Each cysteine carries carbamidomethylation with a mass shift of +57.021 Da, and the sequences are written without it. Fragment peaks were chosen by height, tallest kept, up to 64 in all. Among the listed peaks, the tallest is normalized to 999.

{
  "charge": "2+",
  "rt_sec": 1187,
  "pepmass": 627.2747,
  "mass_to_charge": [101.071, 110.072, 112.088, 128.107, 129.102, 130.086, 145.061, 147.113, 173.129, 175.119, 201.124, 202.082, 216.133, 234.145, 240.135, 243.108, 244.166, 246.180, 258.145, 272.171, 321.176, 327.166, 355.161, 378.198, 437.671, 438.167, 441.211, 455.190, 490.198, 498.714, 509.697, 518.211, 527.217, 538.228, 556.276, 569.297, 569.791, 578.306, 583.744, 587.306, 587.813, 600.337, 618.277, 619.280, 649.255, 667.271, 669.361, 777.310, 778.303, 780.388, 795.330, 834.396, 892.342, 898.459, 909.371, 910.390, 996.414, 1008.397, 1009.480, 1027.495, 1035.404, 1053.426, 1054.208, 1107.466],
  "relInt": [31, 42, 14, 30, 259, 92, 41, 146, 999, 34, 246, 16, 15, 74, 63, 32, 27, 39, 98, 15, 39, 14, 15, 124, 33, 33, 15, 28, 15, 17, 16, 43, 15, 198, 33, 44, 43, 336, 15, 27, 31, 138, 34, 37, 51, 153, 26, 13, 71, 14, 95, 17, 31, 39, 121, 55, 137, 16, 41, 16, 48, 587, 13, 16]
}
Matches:
  SLGSNQECGSSK: 99%
Elemental formula: C47H80N16O22S
Theoretical neutral mass: 1252.5354 Da
Mass error: -0.4 ppm
Protein match: [F-actin]-monooxygenase MICAL2 (MICAL2, O94851)
Protein positions: 696-707
Observed mass: 1252.535 Da
Residues the ladder does not order: S1-L2
Fragment ions:
y1 147.113
y2 234.145
y3 321.176
y4 378.198
y5 538.228
y6 667.271
y7 795.330
y8 909.371
y8++ 455.190
y9 996.414
y10 1053.426
y10++ 527.217
b2 201.124
b3 258.145
y1-H2O 129.102
y1-NH3 130.086
y2-H2O 216.133
y6-H2O 649.255
y7-NH3 778.303
y8-NH3 892.342
y9-NH3++ 490.198
y10-H2O++ 518.211
b3-H2O 240.135
b4-H2O 327.166
b5-H2O 441.211
a2 173.129
int(GS) 145.061
int(SN) 202.082
int(NQ) 243.108
imm. Q 101.071

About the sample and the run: The sample originates from Homo sapiens. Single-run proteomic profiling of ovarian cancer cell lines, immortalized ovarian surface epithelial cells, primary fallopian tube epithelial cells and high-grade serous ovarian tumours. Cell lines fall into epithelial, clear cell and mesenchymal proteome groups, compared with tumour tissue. enzyme=trypsin. Method used for fragmentation: HCD.